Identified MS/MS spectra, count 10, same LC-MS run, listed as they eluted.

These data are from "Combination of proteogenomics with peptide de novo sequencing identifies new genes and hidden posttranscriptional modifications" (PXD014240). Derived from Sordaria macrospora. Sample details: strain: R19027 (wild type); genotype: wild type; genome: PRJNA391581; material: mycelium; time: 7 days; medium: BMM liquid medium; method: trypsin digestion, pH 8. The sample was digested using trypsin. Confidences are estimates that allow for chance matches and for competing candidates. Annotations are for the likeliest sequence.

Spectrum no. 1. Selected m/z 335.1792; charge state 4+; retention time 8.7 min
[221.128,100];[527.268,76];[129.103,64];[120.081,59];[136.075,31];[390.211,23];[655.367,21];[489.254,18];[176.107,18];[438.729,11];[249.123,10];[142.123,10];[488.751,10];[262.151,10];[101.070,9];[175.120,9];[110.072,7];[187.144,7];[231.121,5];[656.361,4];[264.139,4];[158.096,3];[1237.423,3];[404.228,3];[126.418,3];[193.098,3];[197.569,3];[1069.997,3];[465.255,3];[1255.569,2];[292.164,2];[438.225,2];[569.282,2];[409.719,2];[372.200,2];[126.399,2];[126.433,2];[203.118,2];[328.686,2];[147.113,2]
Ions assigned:
- 175.120: y1 +R
- 262.151: y2 +S
- 390.211: y3 +Q
- 527.268: y4 +H
- 264.139: y4++
- 655.367: y5 +K
- 409.719: y6++ +Y
- 438.225: y7++ +G
- 488.751: y8++ +T
- 372.200: y3-H2O
- 187.144: a2
- 221.128: internal-TF-CO
- 249.123: internal-TF
- 292.164: internal-YK
- 101.070: imm(Q)
- 110.072: imm(H)
- 120.081: imm(F)
- 136.075: imm(Y)
Proposed sequence: LTFTGYKHQSR (confident, 99%)
Chemical formula: C60H92N18O17
Monoisotopic mass: 1336.6888 Da
Error: -0.8 ppm
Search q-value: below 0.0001
Residues whose order the peaks leave open: L1-F3

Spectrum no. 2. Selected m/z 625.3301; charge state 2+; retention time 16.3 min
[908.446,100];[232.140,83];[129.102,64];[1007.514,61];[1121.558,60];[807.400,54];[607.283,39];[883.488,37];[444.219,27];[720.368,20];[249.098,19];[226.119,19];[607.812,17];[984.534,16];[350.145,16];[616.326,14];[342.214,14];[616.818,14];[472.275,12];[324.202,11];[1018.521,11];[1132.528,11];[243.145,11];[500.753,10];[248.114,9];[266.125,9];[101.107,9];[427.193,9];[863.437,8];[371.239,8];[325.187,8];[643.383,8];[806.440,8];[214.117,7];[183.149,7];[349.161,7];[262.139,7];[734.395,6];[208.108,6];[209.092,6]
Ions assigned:
- 262.139: y2 +DK
- 472.275: y4 +PL
- 883.488: y8
- 984.534: y9 +T
- 266.125: b2 +QH
- 129.102: y1-H2O
- 248.114: b2-H2O
- 249.098: b2-NH3
- 349.161: b3-H2O
- 350.145: b3-NH3
- 616.326: precursor-H2O++
- 616.818: precursor-NH3++
- 101.107: imm(K)
Proposed sequence: QHTPVTNPLDK (probable, 90%)
Chemical formula: C54H88N16O18
Monoisotopic mass: 1248.6463 Da
Error: -0.5 ppm
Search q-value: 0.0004
Residues whose order the peaks leave open: Q1-H2, P4-N7, P8-L9, D10-K11

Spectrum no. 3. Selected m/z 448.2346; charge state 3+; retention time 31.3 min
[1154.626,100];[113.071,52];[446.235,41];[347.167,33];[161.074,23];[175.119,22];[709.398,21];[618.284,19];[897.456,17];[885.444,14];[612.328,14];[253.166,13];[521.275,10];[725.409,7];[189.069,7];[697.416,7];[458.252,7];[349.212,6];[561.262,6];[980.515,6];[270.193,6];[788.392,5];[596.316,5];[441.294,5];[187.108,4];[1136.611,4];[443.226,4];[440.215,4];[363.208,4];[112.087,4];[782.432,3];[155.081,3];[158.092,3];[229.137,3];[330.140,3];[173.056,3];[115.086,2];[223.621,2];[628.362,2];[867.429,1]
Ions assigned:
- 175.119: y1 +R
- 347.167: y3 +GD
- 446.235: y4 +V
- 223.621: y4++
- 561.262: y5 +D
- 618.284: y6 +G
- 788.392: y8 +GL
- 885.444: y9 +P
- 443.226: y9++
- 521.275: y10++ +R
- 1154.626: y11 +L
- 189.069: b2 +GM
- 458.252: b4 +LR
- 612.328: b6 +PG
- 725.409: b7 +L
- 363.208: b7++
- 782.432: b8 +G
- 897.456: b9 +D
- 158.092: y1-NH3
- 330.140: y3-NH3
- 867.429: y9-H2O
- 1136.611: y11-H2O
- 161.074: a2
- 697.416: a7
- 155.081: internal-PG
- 173.056: internal-GD
- 270.193: internal-LR
- 440.215: internal-PGLGD
- 112.087: imm(R-NH3)
Proposed sequence: GMLRPGLGDVGDR (confident, 99%)
Chemical formula: C55H95N19O18S
Monoisotopic mass: 1341.6823 Da
Error: -0.3 ppm
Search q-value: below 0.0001
Residues whose order the peaks leave open: G1-M2, G11-D12

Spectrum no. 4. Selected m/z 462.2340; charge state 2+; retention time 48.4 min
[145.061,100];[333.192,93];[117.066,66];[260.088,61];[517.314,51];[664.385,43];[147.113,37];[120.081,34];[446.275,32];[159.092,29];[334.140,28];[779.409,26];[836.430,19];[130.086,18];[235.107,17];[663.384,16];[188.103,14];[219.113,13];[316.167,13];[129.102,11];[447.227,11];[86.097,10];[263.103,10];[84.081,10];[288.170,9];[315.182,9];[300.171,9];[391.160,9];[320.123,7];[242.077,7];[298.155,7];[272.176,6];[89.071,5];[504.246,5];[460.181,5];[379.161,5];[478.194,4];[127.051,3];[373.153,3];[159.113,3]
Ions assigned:
- 147.113: y1 +K
- 333.192: y2 +W
- 446.275: y3 +L
- 517.314: y4 +A
- 664.385: y5 +F
- 779.409: y6 +D
- 836.430: y7 +G
- 145.061: b2 +SG
- 260.088: b3 +D
- 478.194: b5 +FA
- 129.102: y1-H2O
- 130.086: y1-NH3
- 315.182: y2-H2O
- 316.167: y2-NH3
- 127.051: b2-H2O
- 242.077: b3-H2O
- 460.181: b5-H2O
- 117.066: a2
- 219.113: internal-FA
- 235.107: internal-DF-CO
- 263.103: internal-DF
- 272.176: internal-LW-CO
- 300.171: internal-LW
- 320.123: internal-GDF
- 334.140: internal-DFA
- 391.160: internal-GDFA
- 447.227: internal-DFAL
- 84.081: imm(K-NH3)
- 86.097: imm(L/I)
- 120.081: imm(F)
- 159.092: imm(W)
Proposed sequence: SGDFALWK (confident, 99%)
Chemical formula: C44H62N10O12
Monoisotopic mass: 922.4549 Da
Error: -1.5 ppm
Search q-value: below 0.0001
Residues whose order the peaks leave open: none

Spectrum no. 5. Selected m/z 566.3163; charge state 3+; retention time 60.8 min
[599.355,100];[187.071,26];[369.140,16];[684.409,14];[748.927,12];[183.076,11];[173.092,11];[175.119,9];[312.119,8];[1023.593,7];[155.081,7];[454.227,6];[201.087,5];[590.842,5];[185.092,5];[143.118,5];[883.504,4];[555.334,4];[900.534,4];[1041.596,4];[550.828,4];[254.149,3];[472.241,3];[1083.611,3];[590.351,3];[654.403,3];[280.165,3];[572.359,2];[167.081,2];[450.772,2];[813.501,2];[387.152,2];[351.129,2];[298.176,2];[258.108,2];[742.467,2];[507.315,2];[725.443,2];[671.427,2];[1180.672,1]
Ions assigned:
- 175.119: y1 +R
- 572.359: y5
- 671.427: y6 +V
- 742.467: y7 +A
- 813.501: y8 +A
- 900.534: y9 +S
- 450.772: y9++
- 507.315: y10++ +L
- 550.828: y11++ +S
- 599.355: y12++ +P
- 684.409: y14++ +GI
- 748.927: y15++ +E
- 201.087: b2 +EA
- 387.152: b4 +EG
- 555.334: y5-NH3
- 654.403: y6-NH3
- 725.443: y7-NH3
- 883.504: y9-NH3
- 1180.672: y12-NH3
- 590.351: y12-H2O++
- 590.842: y12-NH3++
- 183.076: b2-H2O
- 312.119: b3-H2O
- 369.140: b4-H2O
- 173.092: a2
- 167.081: internal-PS-H2O
- 185.092: internal-PS
- 187.071: internal-EG
- 258.108: internal-AEG
- 280.165: internal-IPS-H2O
- 298.176: internal-IPS
Proposed sequence: EAEGIPSLSAAVGALRR (confident, 99%)
Chemical formula: C72H125N23O24
Monoisotopic mass: 1695.9268 Da
Error: +0.2 ppm
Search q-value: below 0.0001
Residues whose order the peaks leave open: E1-A2, G13-R16

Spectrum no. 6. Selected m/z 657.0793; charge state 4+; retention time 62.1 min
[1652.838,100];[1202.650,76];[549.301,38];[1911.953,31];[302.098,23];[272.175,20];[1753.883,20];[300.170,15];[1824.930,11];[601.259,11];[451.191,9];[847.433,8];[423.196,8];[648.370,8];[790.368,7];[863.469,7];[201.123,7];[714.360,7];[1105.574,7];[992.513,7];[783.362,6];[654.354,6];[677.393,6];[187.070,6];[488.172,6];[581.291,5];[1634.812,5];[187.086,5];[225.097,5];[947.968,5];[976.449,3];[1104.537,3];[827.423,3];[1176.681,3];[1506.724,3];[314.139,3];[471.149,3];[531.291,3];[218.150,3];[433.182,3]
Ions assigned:
- 218.150: y2 +AK
- 549.301: y5 +PSF
- 677.393: y6 +K
- 863.469: y7 +W
- 992.513: y8 +E
- 1202.650: y10 +PL
- 1652.838: y14
- 1753.883: y15 +T
- 1824.930: y16 +A
- 1911.953: y17 +S
- 300.170: b2 +IW
- 601.259: b5 +GED
- 201.123: y2-NH3
- 531.291: y5-H2O
- 1634.812: y14-H2O
- 947.968: y17-NH3++
- 783.362: b7-H2O
- 272.175: a2
- 187.070: internal-GE
- 225.097: internal-SH
- 302.098: internal-GED
- 451.191: internal-PESH
- 654.354: internal-PLEWK
Proposed sequence: IWGEDLSATPESHPLEWKPSFAK (confident, 99%)
Chemical formula: C122H177N29O36
Monoisotopic mass: 2624.2911 Da
Error: -1.1 ppm
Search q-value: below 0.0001
Residues whose order the peaks leave open: I1-W2, G3-D5, P10-H13, P14-L15, P19-F21, A22-K23

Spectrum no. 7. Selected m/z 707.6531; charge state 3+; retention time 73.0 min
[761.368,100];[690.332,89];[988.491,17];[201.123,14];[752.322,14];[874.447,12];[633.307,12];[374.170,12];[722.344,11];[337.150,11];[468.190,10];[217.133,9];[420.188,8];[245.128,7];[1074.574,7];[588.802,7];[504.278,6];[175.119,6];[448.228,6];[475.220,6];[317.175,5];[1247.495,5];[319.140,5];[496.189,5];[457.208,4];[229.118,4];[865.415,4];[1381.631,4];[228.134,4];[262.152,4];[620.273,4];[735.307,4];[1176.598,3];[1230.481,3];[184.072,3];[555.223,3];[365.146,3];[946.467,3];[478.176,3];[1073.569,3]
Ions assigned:
- 175.119: y1 +R
- 262.152: y2 +S
- 448.228: y3 +W
- 633.307: y5 +GQ
- 690.332: y6 +G
- 761.368: y7 +A
- 874.447: y8 +I
- 988.491: y9 +N
- 1381.631: y12 +ETY
- 365.146: b4
- 496.189: b5 +M
- 1247.495: b11
- 245.128: y2-NH3
- 337.150: y6-NH3++
- 184.072: b3-H2O
- 478.176: b5-H2O
- 1230.481: b11-NH3
- 468.190: a5
- 228.134: internal-NI
- 374.170: internal-PFE
- 475.220: internal-PFET
- 752.322: internal-PFETYN
Proposed sequence: GSGYMPFETYNIAGGQWSR (confident, 99%)
Chemical formula: C95H133N25O29S
Monoisotopic mass: 2119.9422 Da
Error: -2.2 ppm
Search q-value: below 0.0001
Residues whose order the peaks leave open: G1-Y4, P6-F7, E8-Y10, G15-Q16

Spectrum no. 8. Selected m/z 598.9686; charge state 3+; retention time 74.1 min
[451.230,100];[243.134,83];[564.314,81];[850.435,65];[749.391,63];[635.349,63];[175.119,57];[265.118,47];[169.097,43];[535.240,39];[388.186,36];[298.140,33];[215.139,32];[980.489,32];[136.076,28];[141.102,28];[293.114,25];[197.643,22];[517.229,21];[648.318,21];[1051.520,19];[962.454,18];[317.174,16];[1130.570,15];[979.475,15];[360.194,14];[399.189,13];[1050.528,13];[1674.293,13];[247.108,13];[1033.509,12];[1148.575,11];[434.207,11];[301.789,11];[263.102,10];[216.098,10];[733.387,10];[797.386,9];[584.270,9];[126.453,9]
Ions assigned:
- 175.119: y1 +R
- 451.230: y3 +FE
- 564.314: y4 +I
- 635.349: y5 +A
- 749.391: y6 +N
- 850.435: y7 +T
- 979.475: y8 +E
- 1050.528: y9 +A
- 293.114: b2 +EY
- 535.240: b4 +LE
- 648.318: b5 +I
- 434.207: y3-NH3
- 962.454: y8-NH3
- 1033.509: y9-NH3
- 1130.570: y10-NH3
- 388.186: b3-H2O
- 517.229: b4-H2O
- 265.118: a2
- 141.102: internal-PA-CO
- 169.097: internal-PA
- 215.139: internal-LE-CO
- 216.098: internal-TN
- 243.134: internal-LE
- 298.140: internal-PAE
- 399.189: internal-PAET
- 584.270: internal-PAETNA
- 136.076: imm(Y)
Proposed sequence: EYLEIPAETNAIFER (confident, 99%)
Chemical formula: C81H123N19O27
Monoisotopic mass: 1793.8836 Da
Error: +0.2 ppm
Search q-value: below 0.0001
Residues whose order the peaks leave open: E1-Y2, L3-E4, F13-E14

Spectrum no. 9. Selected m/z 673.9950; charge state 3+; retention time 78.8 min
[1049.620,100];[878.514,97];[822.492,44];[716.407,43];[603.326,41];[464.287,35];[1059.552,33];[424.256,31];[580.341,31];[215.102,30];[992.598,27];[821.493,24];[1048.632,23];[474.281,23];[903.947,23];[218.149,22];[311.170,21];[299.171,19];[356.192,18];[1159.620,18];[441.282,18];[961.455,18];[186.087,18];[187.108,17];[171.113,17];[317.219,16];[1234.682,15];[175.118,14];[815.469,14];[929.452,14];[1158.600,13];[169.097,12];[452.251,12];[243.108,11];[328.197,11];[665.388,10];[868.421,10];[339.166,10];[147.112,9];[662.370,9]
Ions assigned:
- 175.118: y1 +R
- 474.281: y3 +WL
- 603.326: y4 +E
- 716.407: y5 +I
- 815.469: y6 +V
- 1059.552: y8 +DE
- 1158.600: y9 +V
- 215.102: b2 +VD
- 339.166: b4-H2O
- 187.108: a2
Proposed sequence: VDAADM[Oxidation]DKVDEVIEWLR (confident, 99%)
Chemical formula: C87H138N22O31S
Monoisotopic mass: 2018.9619 Da
Error: +0.6 ppm
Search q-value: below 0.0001
Residues whose order the peaks leave open: V1-D2, A3-K8, D10-E11, W15-L16
Probable second peptide in the scan: LGQGLGPFIFVAK (2+, m/z 673.90): y1 147.112, b2 171.113, y2 218.149, b3 299.171, y3 317.219, b4 356.192, y4 464.287, y7 821.493, y8 878.514

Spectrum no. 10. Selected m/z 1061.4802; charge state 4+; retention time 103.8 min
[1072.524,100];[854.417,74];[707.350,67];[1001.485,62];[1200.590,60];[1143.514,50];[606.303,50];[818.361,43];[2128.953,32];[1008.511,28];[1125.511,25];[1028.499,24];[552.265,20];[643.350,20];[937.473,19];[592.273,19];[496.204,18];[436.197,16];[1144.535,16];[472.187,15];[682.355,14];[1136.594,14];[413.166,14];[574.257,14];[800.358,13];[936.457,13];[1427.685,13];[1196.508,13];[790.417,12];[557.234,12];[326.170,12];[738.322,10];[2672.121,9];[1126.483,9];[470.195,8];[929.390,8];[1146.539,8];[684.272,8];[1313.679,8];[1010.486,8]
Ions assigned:
- 436.197: y3 +M[Oxidation]NR
- 606.303: y5 +GL
- 707.350: y6 +T
- 854.417: y7 +F
- 1001.485: y8 +F
- 1072.524: y9 +A
- 1200.590: y10 +Q
- 1313.679: y11 +L
- 1427.685: y12 +N
- 2128.953: y18
- 592.273: b6
- 818.361: b8 +PE
- 1028.499: b10 +PL
- 1143.514: b11 +D
- 643.350: y6-CH4SO
- 790.417: y7-CH4SO
- 574.257: b6-H2O
- 800.358: b8-H2O
- 1010.486: b10-H2O
- 1125.511: b11-H2O
- 326.170: internal-PLD
- 413.166: internal-PEGE
- 472.187: internal-PQMD
- 552.265: internal-PEPLD
Proposed sequence: QAFGTSPEPLDPEGETVEETPQMDTENLQAFFTGLM[Oxidation]NR (probable, 90%)
Chemical formula: C182H276N46O67S2
Monoisotopic mass: 4241.9045 Da
Error: -3.0 ppm
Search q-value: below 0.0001
Residues whose order the peaks leave open: Q1-S6, P7-E8, P9-L10, P12-T20, P21-E26, G34-L35, M36-R38